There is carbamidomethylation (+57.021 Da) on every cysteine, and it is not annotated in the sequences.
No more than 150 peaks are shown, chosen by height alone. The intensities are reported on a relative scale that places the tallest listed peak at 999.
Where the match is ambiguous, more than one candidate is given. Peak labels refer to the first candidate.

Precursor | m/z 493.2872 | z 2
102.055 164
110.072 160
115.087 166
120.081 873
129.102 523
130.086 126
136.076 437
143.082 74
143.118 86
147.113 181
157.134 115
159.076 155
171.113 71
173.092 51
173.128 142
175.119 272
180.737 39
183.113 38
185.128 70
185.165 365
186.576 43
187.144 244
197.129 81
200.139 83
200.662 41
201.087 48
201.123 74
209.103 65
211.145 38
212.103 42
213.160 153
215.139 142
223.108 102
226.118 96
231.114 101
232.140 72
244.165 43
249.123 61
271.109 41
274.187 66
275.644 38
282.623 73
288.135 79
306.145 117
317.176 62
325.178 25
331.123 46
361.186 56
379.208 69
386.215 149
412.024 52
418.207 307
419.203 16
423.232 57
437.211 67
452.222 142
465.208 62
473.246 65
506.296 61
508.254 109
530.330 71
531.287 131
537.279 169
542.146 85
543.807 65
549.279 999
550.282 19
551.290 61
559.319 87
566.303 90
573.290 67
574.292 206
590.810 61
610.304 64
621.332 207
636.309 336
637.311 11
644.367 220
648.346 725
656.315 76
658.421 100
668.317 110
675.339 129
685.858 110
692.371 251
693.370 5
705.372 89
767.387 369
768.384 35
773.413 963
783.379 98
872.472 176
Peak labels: 102.055 [imm E], 175.119 [y1], 185.165 [a2], 213.160 [b2], 418.207 [y3], 531.287 [y4], 644.367 [y5], 773.413 [y6], 872.472 [y7]
Proposed sequence: IVELLQDR 99%
Modifications: none; Formula: C43H76N12O14; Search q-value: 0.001; From protein: Ribonuclease P protein subunit (POP4, A0A1D8PQ05); Protein's organism: Candida albicans; Observed mass: 984.560 Da; Residues whose order the peaks leave open: Q6-D7

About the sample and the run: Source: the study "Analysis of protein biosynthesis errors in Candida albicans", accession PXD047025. The sample was prepared from Candida albicans. Glass-bead lysis, then 12% SDS-PAGE with 8 gel fractions per lane and in-gel tryptic digestion. C18 nanoLC with a 92 min gradient on a Q Exactive, DDA top-10 HCD. Reinjections used exclusion lists of the most abundant peptides. The sample: strain: T0; genotype: wild type; material: cells; medium: YPD; time: exponential phase (OD 1.0-1.5). Enzyme used for proteolysis: trypsin. The mass spectrometer was Q Exactive.